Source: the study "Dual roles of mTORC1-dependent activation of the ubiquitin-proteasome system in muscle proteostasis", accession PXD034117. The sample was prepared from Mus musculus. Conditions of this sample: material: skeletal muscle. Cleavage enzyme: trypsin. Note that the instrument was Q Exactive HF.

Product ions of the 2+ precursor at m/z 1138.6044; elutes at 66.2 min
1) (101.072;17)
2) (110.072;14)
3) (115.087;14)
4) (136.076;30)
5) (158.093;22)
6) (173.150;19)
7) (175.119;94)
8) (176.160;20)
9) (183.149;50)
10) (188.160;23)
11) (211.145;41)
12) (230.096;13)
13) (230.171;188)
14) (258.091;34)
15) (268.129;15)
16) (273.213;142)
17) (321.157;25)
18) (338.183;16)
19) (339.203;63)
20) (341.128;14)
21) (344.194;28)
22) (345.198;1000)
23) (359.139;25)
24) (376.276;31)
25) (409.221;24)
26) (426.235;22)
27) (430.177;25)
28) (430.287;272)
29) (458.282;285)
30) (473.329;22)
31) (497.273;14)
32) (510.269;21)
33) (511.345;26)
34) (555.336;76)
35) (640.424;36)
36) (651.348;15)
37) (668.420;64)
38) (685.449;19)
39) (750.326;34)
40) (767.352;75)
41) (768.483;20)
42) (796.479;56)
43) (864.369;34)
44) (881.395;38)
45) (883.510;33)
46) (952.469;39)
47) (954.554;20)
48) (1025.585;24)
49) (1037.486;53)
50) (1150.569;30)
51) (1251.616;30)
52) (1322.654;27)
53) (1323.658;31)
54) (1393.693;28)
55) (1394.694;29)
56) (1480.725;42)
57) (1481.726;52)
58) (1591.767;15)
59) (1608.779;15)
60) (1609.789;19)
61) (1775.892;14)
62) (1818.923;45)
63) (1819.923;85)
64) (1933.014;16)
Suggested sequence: [+229.1629]-DIPLQSAATLGVNPC[+57.0215]TAYR (very strong, 99%)
Bonds covered: 16 of 18; Taxon: Mus musculus; Neutral mass: 2275.194 Da
Annotated peaks: 345.20 = b1; 458.28 = b2; 430.29 = a2; 230.17 = tag ion; 175.12 = y1; 1819.92 = y17 M+1; 555.34 = b3; 767.35 = y6; 668.42 = b4; 339.20 = internal PLQ; 796.48 = b5; 1037.49 = y9; 1481.73 = y14 M+1; 183.15 = internal IP-CO; 1818.92 = y17; 1480.73 = y14; 211.15 = internal IP; 881.40 = y7; 640.42 = a4; 864.37 = y7-NH3; 750.33 = y6-NH3; 258.09 = internal PC[+57.0215]; 883.51 = b6; 1323.66 = y12 M+1; 1251.62 = y11; 1150.57 = y10; 136.08 = Y immonium; 1394.69 = y13 M+1; 1393.69 = y13; 1322.65 = y12; 359.14 = internal PC[+57.0215]T; 321.16 = y2-NH3; 430.18 = internal PC[+57.0215]TA; 409.22 = y3; 1025.59 = b8; 426.24 = internal PLQS; 158.09 = y1-NH3; 510.27 = y4; 768.48 = a5; 954.55 = b7; 1609.79 = y15 M+1; 101.07 = Q immonium; 338.18 = y2; 1591.77 = y15-NH3; 1608.78 = y15; 341.13 = internal PC[+57.0215]T-H2O; 497.27 = internal PLQSA; 230.10 = internal PC[+57.0215]-CO